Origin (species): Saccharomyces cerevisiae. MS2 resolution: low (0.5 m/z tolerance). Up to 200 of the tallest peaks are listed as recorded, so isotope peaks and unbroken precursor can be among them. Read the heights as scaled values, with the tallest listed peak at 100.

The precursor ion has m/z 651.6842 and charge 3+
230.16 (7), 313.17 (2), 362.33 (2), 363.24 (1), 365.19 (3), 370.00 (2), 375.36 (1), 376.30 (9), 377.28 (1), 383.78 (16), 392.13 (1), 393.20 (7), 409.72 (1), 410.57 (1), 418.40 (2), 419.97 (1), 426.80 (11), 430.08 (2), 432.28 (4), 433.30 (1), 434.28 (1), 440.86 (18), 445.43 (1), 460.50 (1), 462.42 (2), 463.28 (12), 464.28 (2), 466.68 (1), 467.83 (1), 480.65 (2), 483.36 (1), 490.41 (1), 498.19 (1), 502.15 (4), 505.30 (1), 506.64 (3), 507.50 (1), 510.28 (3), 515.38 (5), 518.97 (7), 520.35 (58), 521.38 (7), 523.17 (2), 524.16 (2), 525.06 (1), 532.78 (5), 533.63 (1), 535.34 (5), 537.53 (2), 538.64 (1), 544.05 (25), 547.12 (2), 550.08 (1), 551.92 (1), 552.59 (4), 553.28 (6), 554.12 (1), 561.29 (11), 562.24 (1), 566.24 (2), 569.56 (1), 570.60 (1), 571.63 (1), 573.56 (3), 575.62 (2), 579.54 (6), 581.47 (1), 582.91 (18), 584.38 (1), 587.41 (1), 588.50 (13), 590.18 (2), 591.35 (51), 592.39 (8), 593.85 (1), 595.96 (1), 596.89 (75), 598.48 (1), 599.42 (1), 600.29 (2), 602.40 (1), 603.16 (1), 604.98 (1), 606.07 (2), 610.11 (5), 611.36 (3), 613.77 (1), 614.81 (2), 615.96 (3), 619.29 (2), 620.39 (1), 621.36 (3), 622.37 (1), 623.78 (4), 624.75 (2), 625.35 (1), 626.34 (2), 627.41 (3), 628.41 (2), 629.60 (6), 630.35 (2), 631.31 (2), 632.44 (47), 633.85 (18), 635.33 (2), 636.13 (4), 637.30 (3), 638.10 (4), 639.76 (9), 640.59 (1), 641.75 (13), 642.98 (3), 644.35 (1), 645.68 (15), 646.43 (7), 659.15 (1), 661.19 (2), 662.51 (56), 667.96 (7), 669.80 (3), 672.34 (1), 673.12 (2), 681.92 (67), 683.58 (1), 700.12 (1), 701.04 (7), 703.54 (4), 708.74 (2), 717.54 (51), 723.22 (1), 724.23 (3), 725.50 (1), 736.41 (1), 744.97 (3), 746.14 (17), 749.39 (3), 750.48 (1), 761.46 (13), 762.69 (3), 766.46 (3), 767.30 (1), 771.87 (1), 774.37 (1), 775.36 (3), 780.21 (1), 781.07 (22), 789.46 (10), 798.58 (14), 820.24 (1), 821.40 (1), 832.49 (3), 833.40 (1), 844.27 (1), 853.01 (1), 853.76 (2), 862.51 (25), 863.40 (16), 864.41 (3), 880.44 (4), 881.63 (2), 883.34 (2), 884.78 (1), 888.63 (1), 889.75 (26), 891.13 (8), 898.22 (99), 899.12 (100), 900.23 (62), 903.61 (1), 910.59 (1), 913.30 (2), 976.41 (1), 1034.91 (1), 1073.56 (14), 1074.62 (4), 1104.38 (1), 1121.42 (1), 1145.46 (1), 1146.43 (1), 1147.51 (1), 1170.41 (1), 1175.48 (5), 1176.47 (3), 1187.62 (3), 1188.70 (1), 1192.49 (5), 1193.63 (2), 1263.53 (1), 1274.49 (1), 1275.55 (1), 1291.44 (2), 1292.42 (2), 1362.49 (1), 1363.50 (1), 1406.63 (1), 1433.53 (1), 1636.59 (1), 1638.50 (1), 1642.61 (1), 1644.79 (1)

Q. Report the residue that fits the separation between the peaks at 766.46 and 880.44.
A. The match is asparagine (N): gap 113.98, residue mass 114.04.

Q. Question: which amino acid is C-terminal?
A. The residue is lysine (K).

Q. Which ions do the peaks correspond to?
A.
- y1, 376.30
- y2, 463.28
- y3, 520.35
- y4, 591.35
- y5, 662.51
- y6, 761.46
- y7, 832.49
- y10, 1073.56
- y11, 1187.62
- y13(2+), 701.04
- y14(2+), 781.07
- b1, 393.20
- b2, 553.28
- b4, 766.46
- b4(2+), 383.78
- b5, 880.44
- b5(2+), 440.86
- b7(2+), 532.78
- b8(2+), 561.29
- b9, 1192.49
- b9(2+), 596.89
- b10(2+), 646.43
- b11(2+), 681.92
- b12(2+), 717.54
- b13(2+), 746.14
- b14(2+), 789.46
- b2-H2O, 535.34
- b4-NH3, 749.39
- b5-H2O, 862.51
- a1, 365.19
- p-H2O(3+), 645.68
- y1 iso1, 377.28
- y2 iso1, 464.28
- y3 iso1, 521.38
- b2 iso1, 554.12
- y4 iso1, 592.39
- b4-NH3 iso1, 750.48
- b4 iso1, 767.30
- y7 iso1, 833.40
- b5 iso1, 881.63
- y10 iso1, 1074.62
- y11 iso1, 1188.70
- b9 iso1, 1193.63

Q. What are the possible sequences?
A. [TMT6plex]-YC[Carbamidomethyl]GRNPSGAVAAGSK[TMT6plex]
P(correct): 99%
Other contenders: none close

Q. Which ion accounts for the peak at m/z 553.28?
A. m/z 553.28 is due to b2, that is, the first 2 residues (YC), charge 1+.

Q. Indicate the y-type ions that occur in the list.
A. y1, y2, y3, y4, y5, y6, y7, y10, y11, y13 and y14.

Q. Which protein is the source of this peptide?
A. 2-oxoglutarate dehydrogenase, mitochondrial (KGD1, P20967), residues 982 to 996.